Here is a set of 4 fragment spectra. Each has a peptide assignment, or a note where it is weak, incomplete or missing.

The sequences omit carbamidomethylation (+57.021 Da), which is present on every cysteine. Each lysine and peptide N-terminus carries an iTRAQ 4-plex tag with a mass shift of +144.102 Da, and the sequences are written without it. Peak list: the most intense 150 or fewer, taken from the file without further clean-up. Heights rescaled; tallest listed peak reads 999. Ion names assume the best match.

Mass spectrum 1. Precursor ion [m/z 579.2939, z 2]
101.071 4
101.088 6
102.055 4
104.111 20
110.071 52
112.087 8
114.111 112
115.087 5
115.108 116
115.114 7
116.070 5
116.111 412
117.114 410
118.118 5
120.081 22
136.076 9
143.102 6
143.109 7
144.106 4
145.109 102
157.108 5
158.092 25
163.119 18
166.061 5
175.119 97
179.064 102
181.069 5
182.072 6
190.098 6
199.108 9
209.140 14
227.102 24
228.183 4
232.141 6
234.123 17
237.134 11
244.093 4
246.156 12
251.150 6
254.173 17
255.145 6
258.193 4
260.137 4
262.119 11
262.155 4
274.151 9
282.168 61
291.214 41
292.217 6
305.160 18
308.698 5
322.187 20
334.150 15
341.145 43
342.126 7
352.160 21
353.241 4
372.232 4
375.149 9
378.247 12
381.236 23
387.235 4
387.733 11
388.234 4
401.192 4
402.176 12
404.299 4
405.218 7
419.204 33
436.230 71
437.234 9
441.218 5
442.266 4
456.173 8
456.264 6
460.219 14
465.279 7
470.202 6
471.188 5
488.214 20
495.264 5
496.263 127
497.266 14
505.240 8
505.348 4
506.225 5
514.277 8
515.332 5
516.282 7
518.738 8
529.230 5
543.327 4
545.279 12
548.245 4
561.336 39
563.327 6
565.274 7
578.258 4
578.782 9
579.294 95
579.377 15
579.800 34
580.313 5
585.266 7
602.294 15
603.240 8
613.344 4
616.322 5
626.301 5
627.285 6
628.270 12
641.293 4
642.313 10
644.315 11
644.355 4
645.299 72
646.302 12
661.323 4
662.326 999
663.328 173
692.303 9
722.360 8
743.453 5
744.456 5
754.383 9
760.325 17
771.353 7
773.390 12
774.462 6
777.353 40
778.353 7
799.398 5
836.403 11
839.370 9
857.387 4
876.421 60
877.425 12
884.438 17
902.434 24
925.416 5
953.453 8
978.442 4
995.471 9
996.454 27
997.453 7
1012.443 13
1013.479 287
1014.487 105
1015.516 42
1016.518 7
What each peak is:
| m/z | ion |
|---|---|
| 175.119 | y1 |
| 232.141 | y2 |
| 529.230 | y4 |
| 642.313 | y5 |
| 771.353 | y6 |
| 884.438 | y7 |
| 274.151 | b1 |
| 387.235 | b2 |
| 516.282 | b3 |
| 157.108 | y1-H2O |
| 158.092 | y1-NH3 |
| 246.156 | a1 |
| 579.294 | precursor 2+ |
| 102.055 | immonium E |
| 110.071 | immonium H |
| 112.087 | immonium R-NH3 |
| 145.109 | whole tag |
| 114.111 | tag reporter |
| 115.108 | tag reporter |
| 115.114 | tag reporter |
| 116.111 | tag reporter |
| 117.114 | tag reporter |
| 118.118 | tag reporter iso1 |
| 579.800 | precursor 2+ iso1 |
Call: ELELCHGR - more likely than not

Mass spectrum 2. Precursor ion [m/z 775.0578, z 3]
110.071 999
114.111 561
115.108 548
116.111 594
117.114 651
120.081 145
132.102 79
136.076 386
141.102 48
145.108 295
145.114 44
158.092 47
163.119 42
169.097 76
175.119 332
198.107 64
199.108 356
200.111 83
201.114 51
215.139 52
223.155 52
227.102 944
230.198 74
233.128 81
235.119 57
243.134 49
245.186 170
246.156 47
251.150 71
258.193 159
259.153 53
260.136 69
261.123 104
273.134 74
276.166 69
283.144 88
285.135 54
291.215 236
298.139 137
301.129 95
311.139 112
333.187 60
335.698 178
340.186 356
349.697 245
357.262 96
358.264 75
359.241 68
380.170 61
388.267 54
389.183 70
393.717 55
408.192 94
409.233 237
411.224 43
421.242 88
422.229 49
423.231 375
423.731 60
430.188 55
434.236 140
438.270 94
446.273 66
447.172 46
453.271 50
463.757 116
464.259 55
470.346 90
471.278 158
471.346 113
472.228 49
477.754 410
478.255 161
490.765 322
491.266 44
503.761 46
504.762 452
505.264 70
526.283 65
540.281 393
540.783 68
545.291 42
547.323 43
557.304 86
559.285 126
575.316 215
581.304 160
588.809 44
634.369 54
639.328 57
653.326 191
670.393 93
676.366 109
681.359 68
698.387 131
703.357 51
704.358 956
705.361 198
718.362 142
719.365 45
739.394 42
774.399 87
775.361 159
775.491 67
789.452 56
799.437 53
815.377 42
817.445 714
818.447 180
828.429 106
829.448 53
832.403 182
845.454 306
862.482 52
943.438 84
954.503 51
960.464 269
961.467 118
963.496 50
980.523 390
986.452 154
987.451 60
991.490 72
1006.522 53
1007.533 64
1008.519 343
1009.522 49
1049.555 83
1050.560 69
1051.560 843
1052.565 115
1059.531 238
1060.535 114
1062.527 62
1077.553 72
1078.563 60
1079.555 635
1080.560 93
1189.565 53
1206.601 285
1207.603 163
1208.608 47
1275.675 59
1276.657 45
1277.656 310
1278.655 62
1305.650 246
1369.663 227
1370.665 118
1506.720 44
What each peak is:
| m/z | ion |
|---|---|
| 175.119 | y1 |
| 246.156 | y2 |
| 333.187 | y3 |
| 434.236 | y4 |
| 581.304 | y5 |
| 718.362 | y6 |
| 832.403 | y7 |
| 960.464 | y8 |
| 1059.531 | y9 |
| 1206.601 | y10 |
| 1369.663 | y11 |
| 1506.720 | y12 |
| 258.193 | b1 |
| 359.241 | b2 |
| 446.273 | b3 |
| 575.316 | b4 |
| 704.358 | b5 |
| 817.445 | b6 |
| 954.503 | b7 |
| 477.754 | b7 2+ |
| 559.285 | b8 2+ |
| 158.092 | y1-NH3 |
| 815.377 | y7-NH3 |
| 408.192 | y7-NH3 2+ |
| 943.438 | y8-NH3 |
| 1189.565 | y10-NH3 |
| 557.304 | b4-H2O |
| 799.437 | b6-H2O |
| 230.198 | a1 |
| 547.323 | a4 |
| 676.366 | a5 |
| 789.452 | a6 |
| 380.170 | internal QNH |
| 447.172 | internal TSEE |
| 110.071 | immonium H |
| 120.081 | immonium F |
| 136.076 | immonium Y |
| 145.108 | whole tag |
| 114.111 | tag reporter |
| 115.108 | tag reporter |
| 116.111 | tag reporter |
| 117.114 | tag reporter |
| 478.255 | b7 2+ iso1 |
| 705.361 | b5 iso1 |
| 719.365 | y6 iso1 |
| 818.447 | b6 iso1 |
| 961.467 | y8 iso1 |
| 1060.535 | y9 iso1 |
| 1207.603 | y10 iso1 |
| 1208.608 | y10 iso2 |
| 1370.665 | y11 iso1 |
Call: ITSEELHYFVQNHFTSAR - almost certain
Formula: C102[13C]3H155N28[15N]O31 | Precursor mass error: +0.0 ppm

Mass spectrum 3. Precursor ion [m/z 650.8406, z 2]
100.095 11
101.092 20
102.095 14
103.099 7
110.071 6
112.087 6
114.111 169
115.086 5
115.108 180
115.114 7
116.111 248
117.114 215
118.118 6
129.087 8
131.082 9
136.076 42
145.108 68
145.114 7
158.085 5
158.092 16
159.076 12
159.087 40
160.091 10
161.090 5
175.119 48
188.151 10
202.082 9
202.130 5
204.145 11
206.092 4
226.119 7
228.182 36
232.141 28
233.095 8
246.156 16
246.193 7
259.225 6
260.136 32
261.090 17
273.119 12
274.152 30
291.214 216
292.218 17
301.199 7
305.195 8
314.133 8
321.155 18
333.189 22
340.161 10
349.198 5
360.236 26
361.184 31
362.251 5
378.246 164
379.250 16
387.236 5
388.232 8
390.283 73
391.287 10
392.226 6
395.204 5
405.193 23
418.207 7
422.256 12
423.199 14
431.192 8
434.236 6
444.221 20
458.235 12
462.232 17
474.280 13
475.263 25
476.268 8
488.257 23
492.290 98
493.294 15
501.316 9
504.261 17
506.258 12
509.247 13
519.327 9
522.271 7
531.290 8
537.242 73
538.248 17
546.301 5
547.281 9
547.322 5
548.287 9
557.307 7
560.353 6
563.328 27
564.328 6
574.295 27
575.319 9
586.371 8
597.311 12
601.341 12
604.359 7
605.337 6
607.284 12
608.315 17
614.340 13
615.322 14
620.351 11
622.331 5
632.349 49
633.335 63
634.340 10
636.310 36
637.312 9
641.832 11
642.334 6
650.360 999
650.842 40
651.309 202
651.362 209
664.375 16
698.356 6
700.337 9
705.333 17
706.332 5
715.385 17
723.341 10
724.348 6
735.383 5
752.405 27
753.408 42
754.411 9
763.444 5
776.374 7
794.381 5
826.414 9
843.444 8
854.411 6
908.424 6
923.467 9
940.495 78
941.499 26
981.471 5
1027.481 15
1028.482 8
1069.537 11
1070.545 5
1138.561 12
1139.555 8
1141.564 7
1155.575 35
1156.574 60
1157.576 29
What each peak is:
| m/z | ion |
|---|---|
| 175.119 | y1 |
| 488.257 | y6 |
| 601.341 | y7 |
| 715.385 | y8 |
| 843.444 | y9 |
| 940.495 | y10 |
| 232.141 | b1 |
| 361.184 | b2 |
| 458.235 | b3 |
| 700.337 | b5 |
| 1069.537 | b10 |
| 158.092 | y1-NH3 |
| 698.356 | y8-NH3 |
| 826.414 | y9-NH3 |
| 923.467 | y10-NH3 |
| 981.471 | b9-NH3 |
| 204.145 | a1 |
| 333.189 | a2 |
| 641.832 | precursor-H2O 2+ |
| 650.842 | precursor 2+ |
| 112.087 | immonium R-NH3 |
| 145.108 | whole tag |
| 114.111 | tag reporter |
| 115.108 | tag reporter |
| 115.114 | tag reporter |
| 116.111 | tag reporter |
| 117.114 | tag reporter |
| 118.118 | tag reporter iso1 |
| 642.334 | precursor-H2O 2+ iso1 |
| 941.499 | y10 iso1 |
| 1070.545 | b10 iso1 |
Call: SEPQNLGGAAGR - almost certain
Formula: C50[13C]3H89N18[15N]O19 | Precursor mass error: +1.0 ppm

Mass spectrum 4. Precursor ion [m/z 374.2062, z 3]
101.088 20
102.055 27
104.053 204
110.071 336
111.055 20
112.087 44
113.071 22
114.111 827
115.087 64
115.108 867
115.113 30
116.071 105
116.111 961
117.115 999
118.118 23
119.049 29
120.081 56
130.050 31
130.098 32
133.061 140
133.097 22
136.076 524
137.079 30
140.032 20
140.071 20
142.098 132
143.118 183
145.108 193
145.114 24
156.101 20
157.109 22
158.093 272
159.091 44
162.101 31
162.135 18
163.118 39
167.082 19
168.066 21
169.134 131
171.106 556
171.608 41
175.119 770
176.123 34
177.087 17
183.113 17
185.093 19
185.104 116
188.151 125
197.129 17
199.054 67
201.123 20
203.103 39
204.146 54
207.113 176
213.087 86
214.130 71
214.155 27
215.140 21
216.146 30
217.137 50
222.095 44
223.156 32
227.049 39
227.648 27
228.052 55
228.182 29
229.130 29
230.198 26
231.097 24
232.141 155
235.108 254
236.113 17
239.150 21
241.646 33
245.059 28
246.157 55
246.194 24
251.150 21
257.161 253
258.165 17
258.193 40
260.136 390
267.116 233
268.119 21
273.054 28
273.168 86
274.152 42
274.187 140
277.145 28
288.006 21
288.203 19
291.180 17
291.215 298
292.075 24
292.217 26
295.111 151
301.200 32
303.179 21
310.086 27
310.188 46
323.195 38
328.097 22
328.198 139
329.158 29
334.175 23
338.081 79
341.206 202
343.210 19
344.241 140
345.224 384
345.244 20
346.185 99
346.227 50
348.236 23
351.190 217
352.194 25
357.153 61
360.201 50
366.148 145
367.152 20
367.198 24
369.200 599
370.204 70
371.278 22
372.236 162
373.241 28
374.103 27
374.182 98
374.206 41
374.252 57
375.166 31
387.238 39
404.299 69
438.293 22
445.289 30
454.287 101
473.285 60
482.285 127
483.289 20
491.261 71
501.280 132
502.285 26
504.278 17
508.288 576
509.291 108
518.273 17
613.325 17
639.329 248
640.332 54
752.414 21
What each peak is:
| m/z | ion |
|---|---|
| 175.119 | y1 |
| 274.187 | y2 |
| 345.224 | y3 |
| 508.288 | y4 |
| 639.329 | y5 |
| 752.414 | y6 |
| 232.141 | b1 |
| 369.200 | b2 |
| 185.104 | b2 2+ |
| 482.285 | b3 |
| 241.646 | b3 2+ |
| 613.325 | b4 |
| 157.109 | y1-H2O |
| 158.093 | y1-NH3 |
| 257.161 | y2-NH3 |
| 328.198 | y3-NH3 |
| 491.261 | y4-NH3 |
| 351.190 | b2-H2O |
| 204.146 | a1 |
| 341.206 | a2 |
| 454.287 | a3 |
| 374.206 | precursor 3+ |
| 207.113 | internal YA-CO |
| 223.156 | internal HL-CO |
| 235.108 | internal YA |
| 251.150 | internal HL |
| 267.116 | internal MY-CO |
| 295.111 | internal MY |
| 334.175 | internal YAV |
| 366.148 | internal MYA |
| 104.053 | immonium M |
| 110.071 | immonium H |
| 112.087 | immonium R-NH3 |
| 136.076 | immonium Y |
| 145.108 | whole tag |
| 114.111 | tag reporter |
| 115.108 | tag reporter |
| 115.113 | tag reporter |
| 116.111 | tag reporter |
| 117.115 | tag reporter |
| 118.118 | tag reporter iso1 |
| 137.079 | immonium Y iso1 |
| 176.123 | y1 iso1 |
| 236.113 | internal YA iso1 |
| 258.165 | y2-NH3 iso1 |
| 268.119 | internal MY-CO iso1 |
| 346.227 | y3 iso1 |
| 352.194 | b2-H2O iso1 |
| 367.152 | internal MYA iso1 |
| 370.204 | b2 iso1 |
| 483.289 | b3 iso1 |
| 509.291 | y4 iso1 |
| 640.332 | y5 iso1 |
Call: SHLMYAVR - almost certain
Formula: C47[13C]3H81N14[15N]O12S | Precursor mass error: -1.2 ppm

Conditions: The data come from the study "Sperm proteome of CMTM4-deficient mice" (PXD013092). The sample was taken from Mus musculus. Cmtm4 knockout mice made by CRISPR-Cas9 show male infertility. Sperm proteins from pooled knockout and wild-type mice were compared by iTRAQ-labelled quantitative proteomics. Pooled sperm proteins reduced with DTT, alkylated with iodoacetamide, trypsin digested overnight, iTRAQ labelled; analysed on a Q Exactive. Sample details: material: sperm; itraq mix: Cmtm4 knockout and wild type. Enzyme: trypsin. The measurements were made on Q Exactive.